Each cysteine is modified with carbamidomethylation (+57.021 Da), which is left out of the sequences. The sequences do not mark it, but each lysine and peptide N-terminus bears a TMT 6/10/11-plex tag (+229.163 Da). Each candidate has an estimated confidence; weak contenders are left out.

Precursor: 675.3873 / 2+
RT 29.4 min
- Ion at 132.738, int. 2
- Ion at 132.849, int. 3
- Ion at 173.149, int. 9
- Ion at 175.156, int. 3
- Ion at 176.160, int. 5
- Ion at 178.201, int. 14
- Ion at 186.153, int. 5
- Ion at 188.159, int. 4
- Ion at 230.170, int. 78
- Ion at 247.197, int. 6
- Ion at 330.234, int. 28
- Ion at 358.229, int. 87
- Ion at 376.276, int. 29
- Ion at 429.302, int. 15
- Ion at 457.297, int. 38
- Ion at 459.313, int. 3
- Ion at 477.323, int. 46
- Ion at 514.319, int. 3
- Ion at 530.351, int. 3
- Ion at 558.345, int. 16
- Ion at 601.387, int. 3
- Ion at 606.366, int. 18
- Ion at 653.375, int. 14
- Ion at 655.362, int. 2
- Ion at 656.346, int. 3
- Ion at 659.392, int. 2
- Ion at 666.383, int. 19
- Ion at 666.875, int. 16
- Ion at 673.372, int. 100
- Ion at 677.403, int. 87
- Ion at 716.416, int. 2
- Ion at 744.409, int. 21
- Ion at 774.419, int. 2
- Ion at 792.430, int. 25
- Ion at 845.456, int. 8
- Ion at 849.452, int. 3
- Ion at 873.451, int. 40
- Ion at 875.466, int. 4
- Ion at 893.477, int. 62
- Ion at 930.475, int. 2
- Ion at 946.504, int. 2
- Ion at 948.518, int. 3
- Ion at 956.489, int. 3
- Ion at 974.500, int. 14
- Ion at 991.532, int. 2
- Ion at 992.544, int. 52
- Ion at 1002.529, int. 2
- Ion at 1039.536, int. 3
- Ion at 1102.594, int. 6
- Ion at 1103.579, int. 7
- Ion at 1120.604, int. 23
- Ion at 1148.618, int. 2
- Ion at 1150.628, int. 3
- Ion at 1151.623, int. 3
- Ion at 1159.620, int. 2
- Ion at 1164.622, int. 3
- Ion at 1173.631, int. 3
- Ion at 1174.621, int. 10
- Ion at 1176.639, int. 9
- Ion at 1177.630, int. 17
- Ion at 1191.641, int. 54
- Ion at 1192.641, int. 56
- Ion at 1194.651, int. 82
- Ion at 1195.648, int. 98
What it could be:
  QVTDAETK (confidence 90%)
PTMs: only the fixed ones
Elemental formula: C52[13C]8H102N12[15N]2O20
Monoisotopic mass: 1348.7604 Da
Fragment ions: 230.17: intact tag, 330.23: a1, 358.23: b1, 376.28: y1, 429.30: a2, 457.30: b2, 459.31: y2-H2O, 477.32: y2, 530.35: a3, 558.35: b3, 606.37: y3, 655.36: b4-H2O, 656.35: b4-NH3, 659.39: y4-H2O, 666.38: precursor-H2O++, 666.88: precursor-NH3++, 673.37: b4, 677.40: y4, 716.42: a5, 744.41: b5, 774.42: y5-H2O, 792.43: y5, 845.46: a6, 873.45: b6, 875.47: y6-H2O, 893.48: y6, 946.50: a7, 956.49: b7-H2O, 974.50: b7, 992.54: y7

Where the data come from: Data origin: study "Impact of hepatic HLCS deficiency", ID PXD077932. In terms of species, the sample is from Mus musculus. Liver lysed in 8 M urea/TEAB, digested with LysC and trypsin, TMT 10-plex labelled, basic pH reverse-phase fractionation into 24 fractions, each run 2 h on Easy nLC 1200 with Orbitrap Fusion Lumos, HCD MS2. Experimental condition: run type: fraction series; material: liver; genotype: Hlcs floxed; time: 24 h fasted; tmt mix: eGFP-injected control and iCre-injected Hlcs liver knockout; fraction: 19. Protease for the digest: trypsin. Measured on Orbitrap Fusion Lumos (HCD).